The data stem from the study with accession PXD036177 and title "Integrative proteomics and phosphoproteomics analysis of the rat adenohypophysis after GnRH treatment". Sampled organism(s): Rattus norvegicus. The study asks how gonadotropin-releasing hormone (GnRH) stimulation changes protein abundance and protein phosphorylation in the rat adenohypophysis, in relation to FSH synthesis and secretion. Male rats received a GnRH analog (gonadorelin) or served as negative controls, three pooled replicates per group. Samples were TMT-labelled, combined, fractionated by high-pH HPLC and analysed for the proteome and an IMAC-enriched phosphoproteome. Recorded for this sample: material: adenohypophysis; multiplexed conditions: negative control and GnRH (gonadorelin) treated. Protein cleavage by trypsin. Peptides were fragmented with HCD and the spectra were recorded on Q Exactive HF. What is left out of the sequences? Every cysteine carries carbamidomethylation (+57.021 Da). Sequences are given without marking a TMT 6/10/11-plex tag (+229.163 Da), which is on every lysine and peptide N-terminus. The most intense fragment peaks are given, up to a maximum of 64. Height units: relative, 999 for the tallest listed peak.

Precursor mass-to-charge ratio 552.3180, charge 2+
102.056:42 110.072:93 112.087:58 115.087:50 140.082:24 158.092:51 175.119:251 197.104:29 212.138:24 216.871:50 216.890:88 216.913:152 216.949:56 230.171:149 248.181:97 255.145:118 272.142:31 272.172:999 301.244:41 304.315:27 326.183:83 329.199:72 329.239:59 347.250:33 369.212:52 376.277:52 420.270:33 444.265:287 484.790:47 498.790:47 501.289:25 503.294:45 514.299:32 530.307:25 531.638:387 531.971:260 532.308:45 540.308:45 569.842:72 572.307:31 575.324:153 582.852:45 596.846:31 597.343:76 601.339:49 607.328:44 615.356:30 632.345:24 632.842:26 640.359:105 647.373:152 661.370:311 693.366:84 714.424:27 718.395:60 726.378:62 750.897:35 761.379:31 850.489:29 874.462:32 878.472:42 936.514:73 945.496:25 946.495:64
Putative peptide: LEEITNR
Certainty: 45%
Also possible: LEELTNR - 45%
Identified fragments (first sequence):
102.056 42 Imm-E
110.072 93 unassigned
112.087 58 Imm-R-NH3
115.087 50 unassigned
140.082 24 unassigned
158.092 51 y1-NH3
175.119 251 y1
197.104 29 unassigned
212.138 24 unassigned
216.871 50 unassigned
216.890 88 unassigned
216.913 152 unassigned
216.949 56 unassigned
230.171 149 intact tag
248.181 97 unassigned
255.145 118 unassigned
272.142 31 unassigned
272.172 999 unassigned
301.244 41 unassigned
304.315 27 unassigned
326.183 83 unassigned
329.199 72 unassigned
329.239 59 unassigned
347.250 33 unassigned
369.212 52 unassigned
376.277 52 unassigned
420.270 33 unassigned
444.265 287 unassigned
484.790 47 unassigned
498.790 47 unassigned
501.289 25 unassigned
503.294 45 y4
514.299 32 unassigned
530.307 25 unassigned
531.638 387 unassigned
531.971 260 unassigned
532.308 45 unassigned
540.308 45 unassigned
569.842 72 unassigned
572.307 31 unassigned
575.324 153 unassigned
582.852 45 unassigned
596.846 31 unassigned
597.343 76 unassigned
601.339 49 b3
607.328 44 unassigned
615.356 30 unassigned
632.345 24 unassigned
632.842 26 unassigned
640.359 105 unassigned
647.373 152 unassigned
661.370 311 unassigned
693.366 84 unassigned
714.424 27 b4
718.395 60 unassigned
726.378 62 unassigned
750.897 35 unassigned
761.379 31 y6
850.489 29 unassigned
874.462 32 unassigned
878.472 42 unassigned
936.514 73 unassigned
945.496 25 unassigned
946.495 64 unassigned